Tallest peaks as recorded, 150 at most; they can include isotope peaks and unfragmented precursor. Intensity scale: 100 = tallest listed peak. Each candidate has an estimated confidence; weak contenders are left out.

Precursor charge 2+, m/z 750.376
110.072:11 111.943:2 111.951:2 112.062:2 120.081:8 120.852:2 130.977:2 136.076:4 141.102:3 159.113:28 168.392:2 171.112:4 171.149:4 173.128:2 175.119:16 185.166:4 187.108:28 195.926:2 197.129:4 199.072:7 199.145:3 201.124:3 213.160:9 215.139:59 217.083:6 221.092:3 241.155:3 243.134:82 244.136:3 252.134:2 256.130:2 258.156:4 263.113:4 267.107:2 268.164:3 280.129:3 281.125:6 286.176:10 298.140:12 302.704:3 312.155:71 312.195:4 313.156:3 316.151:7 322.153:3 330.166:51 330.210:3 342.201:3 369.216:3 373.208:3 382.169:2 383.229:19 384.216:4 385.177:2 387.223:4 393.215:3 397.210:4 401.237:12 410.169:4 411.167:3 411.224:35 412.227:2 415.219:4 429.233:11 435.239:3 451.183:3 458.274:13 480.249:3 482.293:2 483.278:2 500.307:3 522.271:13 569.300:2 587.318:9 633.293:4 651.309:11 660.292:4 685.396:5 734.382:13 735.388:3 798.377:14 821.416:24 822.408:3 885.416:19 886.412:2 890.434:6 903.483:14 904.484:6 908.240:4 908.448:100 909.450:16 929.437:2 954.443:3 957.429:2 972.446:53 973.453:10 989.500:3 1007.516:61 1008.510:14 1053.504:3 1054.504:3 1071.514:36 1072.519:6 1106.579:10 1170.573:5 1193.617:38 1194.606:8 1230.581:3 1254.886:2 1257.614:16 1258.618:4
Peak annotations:
120.081	immonium F
159.113	int. SV-CO
171.149	int. VV-CO
173.128	int. SI-CO
175.119	y(1)
187.108	int. SV
199.072	int. ES-H2O
199.145	int. VV
201.124	int. SI
215.139	a(2)
217.083	int. ES
243.134	b(2)
244.136	b(2) M+1
258.156	y(2)-CH4SO
268.164	int. SVV-H2O
286.176	int. SVV
298.140	int. ESV-H2O
312.155	b(3)-H2O
313.156	b(3)-H2O M+1
316.151	int. ESV
322.153	y(2)
330.166	b(3)
373.208	int. SVVS
401.237	a(4)
411.224	b(4)-H2O
412.227	b(4)-H2O M+1
415.219	int. ESVV
429.233	b(4)
435.239	y(3)
451.183	int. SSFE
458.274	y(4)-CH4SO
522.271	y(4)
587.318	y(5)-CH4SO
633.293	y(5)-H2O
651.309	y(5)
734.382	y(6)-CH4SO
735.388	y(6)-CH4SO M+1
798.377	y(6)
821.416	y(7)-CH4SO
885.416	y(7)
886.412	y(7) M+1
908.448	y(8)-CH4SO
909.450	y(8)-CH4SO M+1
954.443	y(8)-H2O
972.446	y(8)
973.453	y(8) M+1
1007.516	y(9)-CH4SO
1053.504	y(9)-H2O
1054.504	y(9)-H2O M+1
1071.514	y(9)
1072.519	y(9) M+1
1106.579	y(10)-CH4SO
1170.573	y(10)
1193.617	y(11)-CH4SO
1257.614	y(11)
1258.618	y(11) M+1
Peptide: LESVVSSFESIM[Oxidation]R (prob. 0.99)
Theoretical neutral mass: 1498.7337 Da
Intensity explained: 81%
Backbone bonds with an ion: 11 of 12
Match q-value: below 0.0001
Precursor neutral mass: 1498.737 Da
Stretches of unproven order: L1-E2

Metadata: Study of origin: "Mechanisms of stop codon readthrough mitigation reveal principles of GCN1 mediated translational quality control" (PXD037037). The study covers Caenorhabditis elegans and Homo sapiens. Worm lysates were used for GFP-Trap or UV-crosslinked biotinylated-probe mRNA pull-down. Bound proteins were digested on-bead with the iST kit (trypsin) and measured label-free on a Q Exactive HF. Cleavage enzyme: trypsin. Instrument: Q Exactive HF; fragmentation: HCD.